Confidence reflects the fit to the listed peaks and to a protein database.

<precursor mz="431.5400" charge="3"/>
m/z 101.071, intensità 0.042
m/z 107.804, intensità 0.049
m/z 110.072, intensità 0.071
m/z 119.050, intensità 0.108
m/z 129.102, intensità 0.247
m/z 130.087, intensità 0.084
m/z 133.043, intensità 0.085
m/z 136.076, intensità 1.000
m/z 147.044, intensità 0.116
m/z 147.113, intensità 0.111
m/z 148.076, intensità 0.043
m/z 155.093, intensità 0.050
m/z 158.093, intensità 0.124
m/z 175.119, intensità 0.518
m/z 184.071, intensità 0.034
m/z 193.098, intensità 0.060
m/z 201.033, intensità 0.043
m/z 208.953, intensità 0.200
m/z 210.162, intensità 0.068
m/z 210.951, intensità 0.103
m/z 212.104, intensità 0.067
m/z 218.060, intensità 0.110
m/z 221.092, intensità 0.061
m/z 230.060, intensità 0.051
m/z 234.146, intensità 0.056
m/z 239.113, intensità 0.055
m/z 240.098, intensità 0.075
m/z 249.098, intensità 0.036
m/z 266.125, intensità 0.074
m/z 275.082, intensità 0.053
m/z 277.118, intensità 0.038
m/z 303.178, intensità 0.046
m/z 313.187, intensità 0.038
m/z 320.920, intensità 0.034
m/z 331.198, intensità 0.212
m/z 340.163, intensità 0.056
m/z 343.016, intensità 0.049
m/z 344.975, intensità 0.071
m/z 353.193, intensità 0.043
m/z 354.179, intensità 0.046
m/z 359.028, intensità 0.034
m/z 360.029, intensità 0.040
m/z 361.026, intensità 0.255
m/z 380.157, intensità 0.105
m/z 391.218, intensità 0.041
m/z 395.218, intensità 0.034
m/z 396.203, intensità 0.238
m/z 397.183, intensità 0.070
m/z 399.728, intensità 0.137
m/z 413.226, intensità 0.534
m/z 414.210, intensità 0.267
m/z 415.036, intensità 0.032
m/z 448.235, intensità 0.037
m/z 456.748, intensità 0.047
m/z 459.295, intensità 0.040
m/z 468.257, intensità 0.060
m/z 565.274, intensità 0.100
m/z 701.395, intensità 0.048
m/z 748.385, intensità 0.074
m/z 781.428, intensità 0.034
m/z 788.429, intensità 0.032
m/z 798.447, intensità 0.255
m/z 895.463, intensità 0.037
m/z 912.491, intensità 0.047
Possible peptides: {"YGC[+57.0215]NPNQKPSK": 0.99}
Chemical formula: C54H85N17O18S
Calculated monoisotopic mass: 1291.5979 Da
Precursor error: +0.2 ppm
Intensity explained: 42%
Backbone bonds with an ion: 9 of 10
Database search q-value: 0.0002
Source protein: 5-aminoimidazole-4-carboxamide ribonucleotide transformylase (CD630_08410, Q18A34)
Location: 9-19
Species: Clostridioides difficile
Measured neutral mass: 1291.598 Da
Peak labels: 136.076 is Y immonium | 798.447 is y7 | 129.102 is y1-H2O | 331.198 is y3 | 399.728 is y7(2+) | 147.113 is y1 | 565.274 is y10(2+) | 133.043 is C(cam) immonium | 130.087 is y1-NH3 | 221.092 is b2 | 468.257 is int(PNQK) | 193.098 is a2 | 340.163 is int(PNQ) | 234.146 is y2 | 701.395 is y6 | 912.491 is y8 | 456.748 is y8(2+) | 101.071 is Q immonium | 391.218 is y7-NH3(2+) | 459.295 is y4 | 313.187 is y3-H2O | 895.463 is y8-NH3 | 448.235 is y8-NH3(2+) | 781.428 is y7-NH3

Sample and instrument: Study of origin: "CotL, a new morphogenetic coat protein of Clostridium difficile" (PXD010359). Sample from Clostridioides difficile 630. Sample details: strain: 630; material: spores; extract: total spore proteins, urea 8 M. Digestion protease: trypsin. Run on Q Exactive HF, fragmented with HCD.